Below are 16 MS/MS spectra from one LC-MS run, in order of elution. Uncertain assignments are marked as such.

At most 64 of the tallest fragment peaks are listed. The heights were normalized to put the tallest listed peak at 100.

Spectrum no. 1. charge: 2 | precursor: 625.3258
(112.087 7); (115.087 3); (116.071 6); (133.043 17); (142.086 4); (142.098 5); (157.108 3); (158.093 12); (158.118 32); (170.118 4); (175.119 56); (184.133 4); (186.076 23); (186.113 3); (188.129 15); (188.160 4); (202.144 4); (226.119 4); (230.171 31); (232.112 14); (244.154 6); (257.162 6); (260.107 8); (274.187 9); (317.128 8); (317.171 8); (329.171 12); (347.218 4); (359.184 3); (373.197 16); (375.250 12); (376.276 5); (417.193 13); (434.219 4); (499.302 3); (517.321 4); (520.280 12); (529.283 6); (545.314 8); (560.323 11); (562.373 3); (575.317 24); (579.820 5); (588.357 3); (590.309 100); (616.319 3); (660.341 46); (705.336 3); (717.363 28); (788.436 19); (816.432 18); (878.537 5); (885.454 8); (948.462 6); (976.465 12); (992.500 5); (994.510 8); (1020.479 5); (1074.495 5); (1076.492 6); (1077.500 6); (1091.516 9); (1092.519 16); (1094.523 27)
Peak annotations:
| m/z | ion |
|---|---|
| 175.119 | y1 |
| 274.187 | y2 |
| 434.219 | y3 |
| 590.309 | y5 |
| 705.336 | y6 |
| 545.314 | b2 |
| 660.341 | b3 |
| 717.363 | b4 |
| 359.184 | b4^2 |
| 816.432 | b5 |
| 976.465 | b6 |
| 157.108 | y1-18 |
| 158.093 | y1-17 |
| 257.162 | y2-17 |
| 417.193 | y3-17 |
| 517.321 | a2 |
| 788.436 | a5 |
| 948.462 | a6 |
| 616.319 | p-18^2 |
| 232.112 | int. VC[Carbamidomethyl]-28 |
| 260.107 | int. VC[Carbamidomethyl] |
| 317.128 | int. GVC[Carbamidomethyl] |
| 112.087 | Imm-R-17 |
| 133.043 | Imm-C(cam) |
| 230.171 | intact tag |
Possible identities: {"[TMT6plex]-SK[Succinyl]DGVC[Carbamidomethyl]VR": "highly likely, 90%"}

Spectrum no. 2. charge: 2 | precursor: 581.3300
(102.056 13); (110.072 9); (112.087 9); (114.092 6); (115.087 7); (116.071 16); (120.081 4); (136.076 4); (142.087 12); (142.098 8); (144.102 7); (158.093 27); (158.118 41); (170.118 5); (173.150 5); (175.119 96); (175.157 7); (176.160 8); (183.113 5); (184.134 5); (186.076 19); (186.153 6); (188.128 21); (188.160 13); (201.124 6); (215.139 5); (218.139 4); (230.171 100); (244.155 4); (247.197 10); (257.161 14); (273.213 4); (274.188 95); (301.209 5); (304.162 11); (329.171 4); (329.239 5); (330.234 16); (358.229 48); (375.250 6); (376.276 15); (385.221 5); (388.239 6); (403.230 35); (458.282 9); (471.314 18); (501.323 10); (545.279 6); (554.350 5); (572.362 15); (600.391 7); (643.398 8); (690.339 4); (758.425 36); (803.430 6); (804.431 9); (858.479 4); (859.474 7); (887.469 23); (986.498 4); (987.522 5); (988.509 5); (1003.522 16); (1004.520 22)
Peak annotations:
| m/z | ion |
|---|---|
| 175.119 | y1 |
| 274.188 | y2 |
| 403.230 | y3 |
| 690.339 | y6 |
| 803.430 | y7 |
| 358.229 | b1 |
| 471.314 | b2 |
| 572.362 | b3 |
| 643.398 | b4 |
| 758.425 | b5 |
| 887.469 | b6 |
| 158.093 | y1-17 |
| 257.161 | y2-17 |
| 385.221 | y3-18 |
| 554.350 | b3-18 |
| 330.234 | a1 |
| 859.474 | a6 |
| 215.139 | int. LT |
| 102.056 | Imm-E |
| 112.087 | Imm-R-17 |
| 230.171 | intact tag |
| 804.431 | y7 iso1 |
Possible identities: {"[TMT6plex]-QLTADEVR isolated at M+1": "almost certain, 99%"}

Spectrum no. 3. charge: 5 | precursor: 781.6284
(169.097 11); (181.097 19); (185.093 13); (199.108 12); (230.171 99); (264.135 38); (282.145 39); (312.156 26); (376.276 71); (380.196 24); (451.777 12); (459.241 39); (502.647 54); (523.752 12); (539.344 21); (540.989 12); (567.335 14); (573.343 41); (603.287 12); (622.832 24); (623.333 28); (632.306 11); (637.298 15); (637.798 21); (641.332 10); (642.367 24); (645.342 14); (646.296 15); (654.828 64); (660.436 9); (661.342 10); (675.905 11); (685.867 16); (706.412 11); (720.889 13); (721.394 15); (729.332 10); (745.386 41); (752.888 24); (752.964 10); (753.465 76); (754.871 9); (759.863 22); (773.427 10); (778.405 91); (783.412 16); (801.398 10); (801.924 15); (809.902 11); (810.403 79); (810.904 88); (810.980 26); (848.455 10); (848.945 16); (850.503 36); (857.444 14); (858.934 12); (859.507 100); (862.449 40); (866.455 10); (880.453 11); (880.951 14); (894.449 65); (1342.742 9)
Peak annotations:
| m/z | ion |
|---|---|
| 376.276 | y1 |
| 660.436 | y5^2 |
| 753.465 | y7^2 |
| 502.647 | y7^3 |
| 810.980 | y8^2 |
| 540.989 | y8^3 |
| 859.507 | y9^2 |
| 573.343 | y9^3 |
| 459.241 | b3 |
| 654.828 | b8^2 |
| 752.888 | b10^2 |
| 810.403 | b11^2 |
| 858.934 | b12^2 |
| 894.449 | b13^2 |
| 850.503 | y9-18^2 |
| 801.398 | b11-18^2 |
| 169.097 | int. PA |
| 181.097 | int. PT-18 |
| 199.108 | int. PT |
| 312.156 | int. PVD |
| 230.171 | intact tag |
| 810.904 | b11^2 iso1 |
Possible identities: {"[TMT6plex]-GGDM[Oxidation]SEEK[TMT6plex]PVDPAPTTVPDGENK[TMT6plex]K[TMT6plex]DK[TMT6plex] isolated at M+1": "highly likely, 90%"}

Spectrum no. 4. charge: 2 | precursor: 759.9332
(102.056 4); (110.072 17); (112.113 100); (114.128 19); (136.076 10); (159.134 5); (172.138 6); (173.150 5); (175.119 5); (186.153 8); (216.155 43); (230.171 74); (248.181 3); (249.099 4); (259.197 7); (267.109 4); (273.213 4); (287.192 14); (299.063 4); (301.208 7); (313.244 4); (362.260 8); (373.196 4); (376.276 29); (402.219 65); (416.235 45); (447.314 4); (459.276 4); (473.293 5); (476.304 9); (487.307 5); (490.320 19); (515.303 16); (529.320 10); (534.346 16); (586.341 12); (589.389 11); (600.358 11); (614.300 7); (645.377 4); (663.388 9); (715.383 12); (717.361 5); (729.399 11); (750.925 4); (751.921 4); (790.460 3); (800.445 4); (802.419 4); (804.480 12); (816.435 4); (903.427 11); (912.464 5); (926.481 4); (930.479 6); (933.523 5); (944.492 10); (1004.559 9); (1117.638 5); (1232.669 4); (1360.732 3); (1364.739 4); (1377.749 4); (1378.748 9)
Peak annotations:
| m/z | ion |
|---|---|
| 376.276 | y1 |
| 490.320 | y2 |
| 589.389 | y3 |
| 804.480 | y5 |
| 933.523 | y6 |
| 1004.559 | y7 |
| 301.208 | b1 |
| 515.303 | b3 |
| 586.341 | b4 |
| 715.383 | b5 |
| 802.419 | b6 |
| 930.479 | b7 |
| 473.293 | y2-17 |
| 912.464 | b7-18 |
| 273.213 | a1 |
| 487.307 | a3 |
| 750.925 | p-18^2 |
| 102.056 | Imm-E |
| 230.171 | intact tag |
Possible identities: {"[TMT6plex]-AE[Methyl]AAESQVNK[TMT6plex]": "highly likely, 90%"}

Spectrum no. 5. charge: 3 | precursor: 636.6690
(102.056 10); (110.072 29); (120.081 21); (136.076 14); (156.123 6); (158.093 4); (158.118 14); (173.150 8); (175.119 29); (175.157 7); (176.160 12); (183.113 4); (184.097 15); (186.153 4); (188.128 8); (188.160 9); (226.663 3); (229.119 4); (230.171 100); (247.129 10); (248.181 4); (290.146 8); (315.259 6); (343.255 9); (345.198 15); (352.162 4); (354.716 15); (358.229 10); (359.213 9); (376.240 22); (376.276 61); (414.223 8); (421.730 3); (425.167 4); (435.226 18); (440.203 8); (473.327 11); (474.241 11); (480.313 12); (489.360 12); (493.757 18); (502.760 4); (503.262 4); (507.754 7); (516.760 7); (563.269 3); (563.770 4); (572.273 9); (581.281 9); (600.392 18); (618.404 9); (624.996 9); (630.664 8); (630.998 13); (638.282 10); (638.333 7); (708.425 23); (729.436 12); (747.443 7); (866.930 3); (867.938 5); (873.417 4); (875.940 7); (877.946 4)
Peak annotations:
| m/z | ion |
|---|---|
| 376.276 | y1 |
| 489.360 | y2 |
| 618.404 | y3 |
| 747.443 | y4 |
| 359.213 | b1 |
| 435.226 | b3^2 |
| 516.760 | b4^2 |
| 581.281 | b5^2 |
| 600.392 | y3-18 |
| 729.436 | y4-18 |
| 507.754 | b4-18^2 |
| 572.273 | b5-18^2 |
| 630.664 | p-18^3 |
| 630.998 | p-17^3 |
| 102.056 | Imm-E |
| 136.076 | Imm-Y |
| 230.171 | intact tag |
Possible identities: {"[TMT6plex]-EDK[TMT6plex]YEEEIK[TMT6plex] plus a calcium ion in place of two protons (+37.947 Da), site not determined": "highly likely, 90%"}

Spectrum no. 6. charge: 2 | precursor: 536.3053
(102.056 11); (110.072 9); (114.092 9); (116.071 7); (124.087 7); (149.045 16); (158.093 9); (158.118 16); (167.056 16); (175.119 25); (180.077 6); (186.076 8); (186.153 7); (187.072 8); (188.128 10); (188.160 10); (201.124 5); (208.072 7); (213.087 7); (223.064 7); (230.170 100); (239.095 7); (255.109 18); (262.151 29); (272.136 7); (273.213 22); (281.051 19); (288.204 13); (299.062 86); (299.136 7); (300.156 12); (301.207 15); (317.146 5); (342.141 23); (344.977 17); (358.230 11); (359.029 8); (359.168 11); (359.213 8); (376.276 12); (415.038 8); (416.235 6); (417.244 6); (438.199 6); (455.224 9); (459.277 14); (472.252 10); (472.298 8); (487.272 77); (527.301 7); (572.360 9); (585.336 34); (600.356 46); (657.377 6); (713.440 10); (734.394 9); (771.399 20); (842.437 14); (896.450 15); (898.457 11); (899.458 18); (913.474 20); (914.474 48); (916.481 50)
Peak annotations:
| m/z | ion |
|---|---|
| 175.119 | y1 |
| 272.136 | y2 |
| 359.168 | y3 |
| 472.252 | y4 |
| 585.336 | y5 |
| 771.399 | y7 |
| 301.207 | b1 |
| 358.230 | b2 |
| 487.272 | b3 |
| 600.356 | b4 |
| 713.440 | b5 |
| 158.093 | y1-17 |
| 255.109 | y2-17 |
| 342.141 | y3-17 |
| 455.224 | y4-17 |
| 273.213 | a1 |
| 459.277 | a3 |
| 572.360 | a4 |
| 527.301 | p-18^2 |
| 300.156 | int. GEI |
| 102.056 | Imm-E |
| 230.170 | intact tag |
Possible identities: {"[TMT6plex]-AGEILSD[Dehydrated]R": "highly likely, 90%"}

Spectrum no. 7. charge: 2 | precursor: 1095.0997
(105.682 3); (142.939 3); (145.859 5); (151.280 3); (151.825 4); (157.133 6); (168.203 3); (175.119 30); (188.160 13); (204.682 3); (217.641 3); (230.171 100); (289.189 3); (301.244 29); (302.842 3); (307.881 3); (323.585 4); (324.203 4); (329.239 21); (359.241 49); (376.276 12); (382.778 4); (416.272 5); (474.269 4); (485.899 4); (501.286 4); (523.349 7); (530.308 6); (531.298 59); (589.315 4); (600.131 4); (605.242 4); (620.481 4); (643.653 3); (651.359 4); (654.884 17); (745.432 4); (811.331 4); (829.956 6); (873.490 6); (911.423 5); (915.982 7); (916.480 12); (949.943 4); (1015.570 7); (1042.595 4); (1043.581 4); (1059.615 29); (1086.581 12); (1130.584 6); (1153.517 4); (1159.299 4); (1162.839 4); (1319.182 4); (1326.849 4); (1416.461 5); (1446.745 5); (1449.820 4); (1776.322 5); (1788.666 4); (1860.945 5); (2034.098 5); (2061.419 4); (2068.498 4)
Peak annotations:
| m/z | ion |
|---|---|
| 175.119 | y1 |
| 359.241 | y3 |
| 474.269 | y4 |
| 1059.615 | y7 |
| 829.956 | y13^2 |
| 1860.945 | y15 |
| 329.239 | b1 |
| 416.272 | b2 |
| 531.298 | b3 |
| 745.432 | b5 |
| 873.490 | b6 |
| 1015.570 | b8 |
| 1130.584 | b9 |
| 915.982 | b13^2 |
| 1042.595 | y7-17 |
| 301.244 | a1 |
| 1086.581 | p-17^2 |
| 230.171 | intact tag |
| 916.480 | b13^2 iso1 |
Possible identities: {"[TMT6plex]-VSDLTQAAN[Deamidated]K[TMT6plex]NNDALR": "almost certain, 99%"}

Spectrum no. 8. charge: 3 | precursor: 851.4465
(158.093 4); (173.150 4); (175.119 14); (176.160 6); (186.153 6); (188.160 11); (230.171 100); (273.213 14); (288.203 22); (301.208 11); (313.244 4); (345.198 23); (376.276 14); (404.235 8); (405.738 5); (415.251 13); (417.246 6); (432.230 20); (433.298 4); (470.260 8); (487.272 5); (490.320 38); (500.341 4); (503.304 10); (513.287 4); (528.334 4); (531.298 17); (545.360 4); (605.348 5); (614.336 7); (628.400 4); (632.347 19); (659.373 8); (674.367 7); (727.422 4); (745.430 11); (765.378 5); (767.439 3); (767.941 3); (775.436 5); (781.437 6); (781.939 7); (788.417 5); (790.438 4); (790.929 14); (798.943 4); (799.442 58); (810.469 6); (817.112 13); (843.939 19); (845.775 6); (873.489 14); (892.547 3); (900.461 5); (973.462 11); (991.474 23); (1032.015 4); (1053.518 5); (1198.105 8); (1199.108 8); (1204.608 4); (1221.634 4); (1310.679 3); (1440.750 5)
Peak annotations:
| m/z | ion |
|---|---|
| 376.276 | y1 |
| 433.298 | y2 |
| 490.320 | y3 |
| 605.348 | y4 |
| 765.378 | y5 |
| 991.474 | y7 |
| 345.198 | b1 |
| 432.230 | b2 |
| 531.298 | b3 |
| 632.347 | b4 |
| 745.430 | b5 |
| 873.489 | b6 |
| 1204.608 | b8 |
| 781.437 | b9^2 |
| 1032.015 | b13^2 |
| 973.462 | y7-18 |
| 513.287 | b3-18 |
| 614.336 | b4-18 |
| 727.422 | b5-18 |
| 404.235 | a2 |
| 503.304 | a3 |
| 845.775 | p-17^3 |
| 230.171 | intact tag |
| 781.939 | b9^2 iso1 |
Possible identities: {"[TMT6plex]-DSVTLQW[Oxidation]EK[TMT6plex]PEC[Carbamidomethyl]DGGK[TMT6plex]": "more likely than not, 75%"}

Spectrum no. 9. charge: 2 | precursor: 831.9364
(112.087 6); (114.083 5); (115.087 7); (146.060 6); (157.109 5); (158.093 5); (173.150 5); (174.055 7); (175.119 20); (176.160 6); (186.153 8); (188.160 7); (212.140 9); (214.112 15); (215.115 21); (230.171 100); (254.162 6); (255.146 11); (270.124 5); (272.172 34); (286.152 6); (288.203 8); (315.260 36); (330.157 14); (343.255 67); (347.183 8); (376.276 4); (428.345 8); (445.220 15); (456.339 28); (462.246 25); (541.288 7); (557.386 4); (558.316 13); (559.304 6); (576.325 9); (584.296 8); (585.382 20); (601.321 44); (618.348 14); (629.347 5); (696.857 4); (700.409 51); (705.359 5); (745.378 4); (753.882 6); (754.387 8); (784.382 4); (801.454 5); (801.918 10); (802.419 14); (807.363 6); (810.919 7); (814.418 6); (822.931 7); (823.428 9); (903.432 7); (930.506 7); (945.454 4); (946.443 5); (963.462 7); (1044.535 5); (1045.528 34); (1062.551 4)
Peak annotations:
| m/z | ion |
|---|---|
| 175.119 | y1 |
| 272.172 | y2 |
| 618.348 | y4 |
| 963.462 | y7 |
| 343.255 | b1 |
| 456.339 | b2 |
| 585.382 | b3 |
| 700.409 | b4 |
| 801.454 | b5 |
| 930.506 | b6 |
| 1045.528 | b7 |
| 157.109 | y1-18 |
| 158.093 | y1-17 |
| 254.162 | y2-18 |
| 255.146 | y2-17 |
| 601.321 | y4-17 |
| 945.454 | y7-18 |
| 946.443 | y7-17 |
| 315.260 | a1 |
| 428.345 | a2 |
| 557.386 | a3 |
| 822.931 | p-18^2 |
| 823.428 | p-17^2 |
| 347.183 | int. W[Trp->Kynurenin]R |
| 112.087 | Imm-R-17 |
| 230.171 | intact tag |
Possible identities: {"[TMT6plex]-LIEDTEDW[Trp->Kynurenin]RPR": "highly likely, 85%"}

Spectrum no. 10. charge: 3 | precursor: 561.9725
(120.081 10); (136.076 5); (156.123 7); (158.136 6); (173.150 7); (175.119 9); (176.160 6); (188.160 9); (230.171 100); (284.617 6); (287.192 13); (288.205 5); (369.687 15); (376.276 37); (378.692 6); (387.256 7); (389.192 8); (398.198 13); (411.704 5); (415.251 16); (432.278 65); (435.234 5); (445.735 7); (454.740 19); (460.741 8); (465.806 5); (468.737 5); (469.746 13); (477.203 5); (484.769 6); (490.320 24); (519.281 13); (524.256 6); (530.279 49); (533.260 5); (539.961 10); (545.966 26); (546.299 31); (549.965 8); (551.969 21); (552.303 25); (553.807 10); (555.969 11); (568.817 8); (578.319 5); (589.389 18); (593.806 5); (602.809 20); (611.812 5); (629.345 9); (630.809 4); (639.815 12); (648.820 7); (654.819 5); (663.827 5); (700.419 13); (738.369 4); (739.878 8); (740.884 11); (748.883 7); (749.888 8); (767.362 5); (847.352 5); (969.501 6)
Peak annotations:
| m/z | ion |
|---|---|
| 376.276 | y1 |
| 490.320 | y3 |
| 589.389 | y4 |
| 378.692 | y5^2 |
| 435.234 | y6^2 |
| 484.769 | y7^2 |
| 287.192 | b1 |
| 415.251 | b2 |
| 530.279 | b3 |
| 629.345 | b4 |
| 738.369 | y5-18 |
| 369.687 | y5-18^2 |
| 519.281 | y8-18^2 |
| 568.817 | y9-18^2 |
| 387.256 | a2 |
| 555.969 | p-18^3 |
| 230.171 | intact tag |
Possible identities: {"[TMT6plex]-GQDVSVLEVGGK[TMT6plex] plus a calcium ion in place of two protons (+37.947 Da), site not determined": "highly likely, 90%"}

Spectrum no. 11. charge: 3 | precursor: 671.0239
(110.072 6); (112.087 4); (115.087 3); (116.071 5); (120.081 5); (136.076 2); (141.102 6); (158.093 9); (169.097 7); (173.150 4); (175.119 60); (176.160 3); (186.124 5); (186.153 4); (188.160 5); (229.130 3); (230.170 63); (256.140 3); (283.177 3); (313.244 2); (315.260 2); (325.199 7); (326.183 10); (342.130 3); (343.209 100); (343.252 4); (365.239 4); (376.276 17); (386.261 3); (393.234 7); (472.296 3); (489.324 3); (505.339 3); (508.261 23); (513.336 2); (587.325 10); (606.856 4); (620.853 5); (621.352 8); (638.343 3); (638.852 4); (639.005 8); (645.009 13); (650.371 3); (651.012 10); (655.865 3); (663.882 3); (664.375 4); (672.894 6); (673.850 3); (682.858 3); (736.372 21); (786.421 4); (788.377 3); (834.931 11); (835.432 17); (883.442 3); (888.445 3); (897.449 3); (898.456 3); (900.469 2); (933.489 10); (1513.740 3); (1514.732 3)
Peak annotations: no assignments
Possible identities: unknown

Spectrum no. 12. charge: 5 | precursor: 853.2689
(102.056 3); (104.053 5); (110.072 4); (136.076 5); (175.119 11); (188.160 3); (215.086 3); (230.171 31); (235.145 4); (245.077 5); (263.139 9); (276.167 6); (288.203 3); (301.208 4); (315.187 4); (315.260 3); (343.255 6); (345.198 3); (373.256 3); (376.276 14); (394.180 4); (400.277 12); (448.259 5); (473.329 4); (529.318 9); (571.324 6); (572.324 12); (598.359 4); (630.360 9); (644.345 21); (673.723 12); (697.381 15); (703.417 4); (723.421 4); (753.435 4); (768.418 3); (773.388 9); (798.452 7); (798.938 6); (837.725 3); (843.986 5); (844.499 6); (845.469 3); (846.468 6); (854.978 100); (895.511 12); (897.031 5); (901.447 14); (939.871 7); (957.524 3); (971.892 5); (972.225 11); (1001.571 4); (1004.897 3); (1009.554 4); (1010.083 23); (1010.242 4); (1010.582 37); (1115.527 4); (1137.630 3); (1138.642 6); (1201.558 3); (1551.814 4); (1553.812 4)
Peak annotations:
| m/z | ion |
|---|---|
| 175.119 | y1 |
| 373.256 | y3 |
| 630.360 | y5 |
| 897.031 | y13^2 |
| 598.359 | y13^3 |
| 1010.083 | y15^2 |
| 673.723 | y15^3 |
| 971.892 | y21^3 |
| 301.208 | b1 |
| 400.277 | b2 |
| 529.318 | b3 |
| 644.345 | b4 |
| 773.388 | b5 |
| 901.447 | b6 |
| 1001.571 | y15-17^2 |
| 1115.527 | b8-18 |
| 798.452 | int. PEK[TMT6plex]VD |
| 895.511 | int. PPEK[TMT6plex]VD |
| 102.056 | Imm-E |
| 104.053 | Imm-M |
| 230.171 | intact tag |
| 972.225 | y21^3 iso1 |
| 1010.582 | y15^2 iso1 |
Possible identities: {"[TMT6plex]-AVEDEQMTVNPPEK[TMT6plex]VDPELPK[TMT6plex]PLRNDQEVVR isolated at M+3": "highly likely, 90%"}

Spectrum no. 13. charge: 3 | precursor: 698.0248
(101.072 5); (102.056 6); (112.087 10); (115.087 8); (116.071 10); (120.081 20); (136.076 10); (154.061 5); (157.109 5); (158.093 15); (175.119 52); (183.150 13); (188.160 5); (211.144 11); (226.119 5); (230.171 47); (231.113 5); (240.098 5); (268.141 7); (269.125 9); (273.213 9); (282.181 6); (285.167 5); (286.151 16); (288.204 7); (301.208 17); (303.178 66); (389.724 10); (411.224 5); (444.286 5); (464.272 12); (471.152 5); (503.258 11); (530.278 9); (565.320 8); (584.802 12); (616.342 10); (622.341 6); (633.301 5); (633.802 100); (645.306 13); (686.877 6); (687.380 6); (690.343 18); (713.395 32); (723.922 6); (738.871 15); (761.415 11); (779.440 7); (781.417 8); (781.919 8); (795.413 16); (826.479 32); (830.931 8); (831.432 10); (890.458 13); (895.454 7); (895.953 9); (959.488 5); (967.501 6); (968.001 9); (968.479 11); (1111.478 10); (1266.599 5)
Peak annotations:
| m/z | ion |
|---|---|
| 175.119 | y1 |
| 303.178 | y2 |
| 503.258 | y4 |
| 616.342 | y5 |
| 713.395 | y6 |
| 826.479 | y7 |
| 301.208 | b1 |
| 464.272 | b2 |
| 565.320 | b3 |
| 622.341 | b4 |
| 389.724 | b5^2 |
| 1266.599 | b9 |
| 633.802 | b9^2 |
| 690.343 | b10^2 |
| 738.871 | b11^2 |
| 795.413 | b12^2 |
| 830.931 | b13^2 |
| 895.454 | b14^2 |
| 959.488 | b15^2 |
| 157.109 | y1-18 |
| 158.093 | y1-17 |
| 285.167 | y2-18 |
| 286.151 | y2-17 |
| 761.415 | b5-17 |
| 890.458 | b6-17 |
| 273.213 | a1 |
| 183.150 | int. LP-28 |
| 211.144 | int. LP |
| 282.181 | int. PLA |
| 411.224 | int. PLAE |
| 101.072 | Imm-Q |
| 102.056 | Imm-E |
| 112.087 | Imm-R-17 |
| 120.081 | Imm-F |
| 136.076 | Imm-Y |
| 230.171 | intact tag |
| 831.432 | b13^2 iso1 |
| 895.953 | b14^2 iso1 |
Possible identities: {"[TMT6plex]-AYTGREFD[Dehydrated]DLPLAEQR": "about even, 45%", "[TMT6plex]-AYTGREFDD[Dehydrated]LPLAEQR": "about even, 45%"}
The doubt is over which residue is modified.

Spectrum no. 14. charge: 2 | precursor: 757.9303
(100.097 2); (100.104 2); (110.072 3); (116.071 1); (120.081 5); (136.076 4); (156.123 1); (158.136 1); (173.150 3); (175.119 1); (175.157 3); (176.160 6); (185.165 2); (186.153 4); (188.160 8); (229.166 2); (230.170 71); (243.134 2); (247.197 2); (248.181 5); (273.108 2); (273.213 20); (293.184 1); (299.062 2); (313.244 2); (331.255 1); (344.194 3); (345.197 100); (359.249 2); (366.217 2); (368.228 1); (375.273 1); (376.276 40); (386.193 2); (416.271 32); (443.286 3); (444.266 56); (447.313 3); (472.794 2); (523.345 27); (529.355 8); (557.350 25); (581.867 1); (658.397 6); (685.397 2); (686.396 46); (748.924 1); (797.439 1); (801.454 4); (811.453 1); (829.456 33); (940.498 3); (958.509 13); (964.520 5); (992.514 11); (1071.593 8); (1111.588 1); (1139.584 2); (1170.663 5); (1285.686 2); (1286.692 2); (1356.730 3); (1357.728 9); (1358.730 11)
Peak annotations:
| m/z | ion |
|---|---|
| 376.276 | y1 |
| 523.345 | y2 |
| 958.509 | y5 |
| 1071.593 | y6 |
| 1170.663 | y7 |
| 345.197 | b1 |
| 444.266 | b2 |
| 557.350 | b3 |
| 829.456 | b5 |
| 992.514 | b6 |
| 1139.584 | b7 |
| 359.249 | y1-17 |
| 797.439 | y4-18 |
| 940.498 | y5-18 |
| 416.271 | a2 |
| 529.355 | a3 |
| 801.454 | a5 |
| 964.520 | a6 |
| 1111.588 | a7 |
| 748.924 | p-18^2 |
| 273.108 | int. E[Methyl]E |
| 386.193 | int. IE[Methyl]E |
| 120.081 | Imm-F |
| 136.076 | Imm-Y |
| 230.170 | intact tag |
Possible identities: {"[TMT6plex]-DVIE[Methyl]EYFK[TMT6plex]": "highly likely, 85%", "[TMT6plex]-DVIEE[Methyl]YFK[TMT6plex]": "less likely, 5%"}
The doubt is over which residue is modified.

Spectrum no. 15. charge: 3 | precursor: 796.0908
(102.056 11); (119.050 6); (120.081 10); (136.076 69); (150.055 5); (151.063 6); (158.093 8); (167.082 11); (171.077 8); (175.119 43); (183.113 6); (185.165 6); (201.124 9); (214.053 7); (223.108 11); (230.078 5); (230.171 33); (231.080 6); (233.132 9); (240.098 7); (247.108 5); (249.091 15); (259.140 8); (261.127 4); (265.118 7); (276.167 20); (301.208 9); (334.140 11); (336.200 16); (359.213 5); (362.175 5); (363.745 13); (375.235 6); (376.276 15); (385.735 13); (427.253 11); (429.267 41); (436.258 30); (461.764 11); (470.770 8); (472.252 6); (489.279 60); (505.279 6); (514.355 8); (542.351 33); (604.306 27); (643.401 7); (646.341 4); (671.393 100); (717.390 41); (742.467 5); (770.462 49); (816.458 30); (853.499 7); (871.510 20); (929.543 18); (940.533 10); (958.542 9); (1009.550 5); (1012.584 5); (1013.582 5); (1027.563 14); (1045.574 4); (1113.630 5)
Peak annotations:
| m/z | ion |
|---|---|
| 175.119 | y1 |
| 276.167 | y2 |
| 375.235 | y3 |
| 489.279 | y4 |
| 604.306 | y5 |
| 717.390 | y6 |
| 816.458 | y7 |
| 929.543 | y8 |
| 301.208 | b1 |
| 429.267 | b2 |
| 542.351 | b3 |
| 671.393 | b4 |
| 770.462 | b5 |
| 871.510 | b6 |
| 958.542 | b7 |
| 1045.574 | b8 |
| 158.093 | y1-17 |
| 259.140 | y2-17 |
| 472.252 | y4-17 |
| 1012.584 | y9-64 |
| 1113.630 | y10-64 |
| 853.499 | b6-18 |
| 940.533 | b7-18 |
| 1027.563 | b8-18 |
| 514.355 | a3 |
| 643.401 | a4 |
| 742.467 | a5 |
| 183.113 | int. VT-18 |
| 201.124 | int. VT |
| 230.078 | int. DN |
| 231.080 | int. TM[Oxidation]-18 |
| 233.132 | int. M[Oxidation]L-28 |
| 247.108 | int. YT-18 |
| 249.091 | int. TM[Oxidation] |
| 261.127 | int. M[Oxidation]L |
| 265.118 | int. YT |
| 362.175 | int. TM[Oxidation]L |
| 102.056 | Imm-E |
| 136.076 | Imm-Y |
| 230.171 | intact tag |
| 1013.582 | y9-64 iso1 |
Possible identities: {"[TMT6plex]-AQIEVTSSYTM[Oxidation]LVIDNVTR isolated at M+1": "almost certain, 99%"}

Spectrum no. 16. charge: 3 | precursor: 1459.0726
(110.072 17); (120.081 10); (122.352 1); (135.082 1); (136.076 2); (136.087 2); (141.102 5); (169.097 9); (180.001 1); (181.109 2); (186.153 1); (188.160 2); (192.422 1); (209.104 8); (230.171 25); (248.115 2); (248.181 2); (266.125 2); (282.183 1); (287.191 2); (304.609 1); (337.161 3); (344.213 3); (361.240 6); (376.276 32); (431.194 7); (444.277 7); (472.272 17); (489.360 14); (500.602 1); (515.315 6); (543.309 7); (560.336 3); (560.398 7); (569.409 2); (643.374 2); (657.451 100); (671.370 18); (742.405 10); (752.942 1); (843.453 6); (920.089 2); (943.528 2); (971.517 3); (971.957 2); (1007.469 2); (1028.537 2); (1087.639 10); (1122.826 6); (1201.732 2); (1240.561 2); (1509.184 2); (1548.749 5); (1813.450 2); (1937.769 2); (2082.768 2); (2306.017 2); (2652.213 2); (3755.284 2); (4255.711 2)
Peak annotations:
| m/z | ion |
|---|---|
| 376.276 | y1 |
| 489.360 | y2 |
| 560.398 | y3 |
| 657.451 | y4 |
| 1087.639 | y8 |
| 287.191 | b1 |
| 344.213 | b2 |
| 472.272 | b3 |
| 543.309 | b4 |
| 671.370 | b5 |
| 742.405 | b6 |
| 843.453 | b7 |
| 971.517 | b8 |
| 1028.537 | b9 |
| 1548.749 | b13 |
| 971.957 | b17^2 |
| 1007.469 | b18^2 |
| 1240.561 | b22^2 |
| 444.277 | a3 |
| 515.315 | a4 |
| 643.374 | a5 |
| 141.102 | int. PA-28 |
| 169.097 | int. PA |
| 181.109 | int. HA-28 |
| 209.104 | int. HA |
| 266.125 | int. HAG |
| 282.183 | int. LPA |
| 337.161 | int. HAGA |
| 431.194 | int. PAFD |
| 110.072 | Imm-H |
| 120.081 | Imm-F |
| 136.076 | Imm-Y |
| 230.171 | intact tag |
Possible identities: {"[TMT6plex]-GGQAQATQGYLEDEHAGAHAEEAFFNTILPAFDPALK[TMT6plex] isolated at M+2": "highly likely, 95%"}

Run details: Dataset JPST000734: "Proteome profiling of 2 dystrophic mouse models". Biological source: Mus musculus. Recorded for this sample: strain: C57BL/6 background; material: tibialis anterior muscle; health: mixed: healthy and Duchenne muscular dystrophy models; multiplexed genotypes: wild type, mdx, mdx52 (3 mice each); fraction: IEF fraction 36. Digestion of the proteins employed trypsin. Mass spectrometer: Q Exactive. Fragmentation method: HCD.